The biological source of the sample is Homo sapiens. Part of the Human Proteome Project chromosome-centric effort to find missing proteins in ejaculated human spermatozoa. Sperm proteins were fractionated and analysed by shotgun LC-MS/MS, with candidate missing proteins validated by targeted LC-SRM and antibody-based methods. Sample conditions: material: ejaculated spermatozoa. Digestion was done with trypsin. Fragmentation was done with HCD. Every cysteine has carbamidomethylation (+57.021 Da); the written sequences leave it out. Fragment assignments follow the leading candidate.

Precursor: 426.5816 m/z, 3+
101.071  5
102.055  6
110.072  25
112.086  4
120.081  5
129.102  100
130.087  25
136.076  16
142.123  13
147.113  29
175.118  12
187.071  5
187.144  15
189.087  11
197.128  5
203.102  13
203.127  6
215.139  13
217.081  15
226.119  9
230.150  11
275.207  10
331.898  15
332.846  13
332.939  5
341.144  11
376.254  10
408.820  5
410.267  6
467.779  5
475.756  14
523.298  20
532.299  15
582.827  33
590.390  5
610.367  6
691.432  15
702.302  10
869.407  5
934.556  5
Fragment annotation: y1 147.113, y2 275.207, y3 376.254, y5 590.390, y6 691.432, y7++ 410.267, y8 934.556, y8++ 467.779, y9++ 532.299, y10++ 582.827, b2 215.139, y1-H2O 129.102, y1-NH3 130.087, y9-H2O++ 523.298, b2-H2O 197.128, a2 187.144, Imm-E 102.055
Peptide candidates:
1) LTEDKTTLTKK	high
Molecular formula: C55H100N14O20; Precursor error: -0.7 ppm; Intensity explained: 58%; Protein: EF-hand calcium-binding domain-containing protein 6 (EFCAB6, Q5THR3); Protein positions: 608-618; Organism: Homo sapiens; Order taken from the database: T7-L8